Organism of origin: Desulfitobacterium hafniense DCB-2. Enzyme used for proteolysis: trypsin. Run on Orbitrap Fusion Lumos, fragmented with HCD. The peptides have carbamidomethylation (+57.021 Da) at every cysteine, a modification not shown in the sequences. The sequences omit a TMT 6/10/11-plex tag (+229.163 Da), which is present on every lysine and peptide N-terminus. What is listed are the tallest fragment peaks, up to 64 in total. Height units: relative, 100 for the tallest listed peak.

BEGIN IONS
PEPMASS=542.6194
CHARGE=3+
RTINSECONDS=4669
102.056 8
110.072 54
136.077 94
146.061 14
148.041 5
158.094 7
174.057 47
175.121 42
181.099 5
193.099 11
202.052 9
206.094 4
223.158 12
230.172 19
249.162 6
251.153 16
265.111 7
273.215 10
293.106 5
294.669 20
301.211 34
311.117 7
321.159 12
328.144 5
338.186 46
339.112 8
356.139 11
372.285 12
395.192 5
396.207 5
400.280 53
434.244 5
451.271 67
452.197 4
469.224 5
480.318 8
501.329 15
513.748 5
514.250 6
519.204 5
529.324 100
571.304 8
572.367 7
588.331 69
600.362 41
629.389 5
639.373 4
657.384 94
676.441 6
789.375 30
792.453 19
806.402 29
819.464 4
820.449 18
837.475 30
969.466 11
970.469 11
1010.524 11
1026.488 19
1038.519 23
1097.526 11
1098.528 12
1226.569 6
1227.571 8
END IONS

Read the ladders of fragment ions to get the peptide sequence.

Given a precursor m/z of 542.6194 and a charge of 3+, the neutral mass equals 1624.836 Da.

y series, read from the C-terminus, starting from water plus a proton (19.018):
y1 175.121: +156.103 = R
y2 338.186: +163.065 = Y
y3 451.271: +113.085 = L/I
y4 588.331: +137.060 = H
y 806.402: +218.071 = a gap, perhaps A + M(+15.99), or M + S
y 969.466: +163.064 = Y
y 1026.488: +57.022 = G
y 1097.526: +71.038 = A
y 1226.569: +129.043 = E
From: last y ion; to: whole peptide (MH+); difference: 399.27 = a gap, perhaps A + V, or G + L/I, after taking off the terminal +229.16

Series: b; read from: N-terminus; start: a proton (1.007):
b1 301.211: +300.204 = A with the terminal +229.16
b2 400.280: +99.069 = V
b3 529.324: +129.044 = E
b4 600.362: +71.038 = A
b5 657.384: +57.022 = G
b6 820.449: +163.065 = Y
b 1038.519: +218.070 = a gap, perhaps A + M(+15.99), or M + S

The steps fix AVEAGY<gap 218.070>HLYR, where a mass stands for residues that they leave open. Each L may be isoleucine.

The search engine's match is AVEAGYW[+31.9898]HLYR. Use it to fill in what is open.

218.070: W[+31.9898], 218.069 by calculation
Peptide mass: 1624.820 Da (calculated).

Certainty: 90%
Peak annotations:
ion	m/z
b3	529.324
b5	657.384
imm Y	136.077
y4	588.331
y3	451.271
imm H	110.072
b2	400.280
y2	338.186
y1	175.121
b4	600.362
b1	301.211
y5-NH3	789.375
y5	806.402
b7	1038.519
y4++	294.669
cleaved tag	230.172
y7	1026.488
a6	792.453
b6	820.449
int(HL)	251.153
a3	501.329
y2-NH3	321.159
y8 isotope	1098.528
a2	372.285
int(HL-CO)	223.158
int(W[+31.9898]H)	356.139
y8	1097.526
y6 isotope	970.469
y6	969.466
a7	1010.524
a1	273.215
y9 isotope	1227.571
y4-NH3	571.304
imm E	102.056
a4	572.367
y1-NH3	158.094
y9	1226.569
y7++ isotope	514.250
y5-NH3++	395.192
int(W[+31.9898]HL)	469.224
y7++	513.748
y3-NH3	434.244
a5	629.389
int(W[+31.9898]H-CO)	328.144
int(YW[+31.9898]H)	519.204
b5-H2O	639.373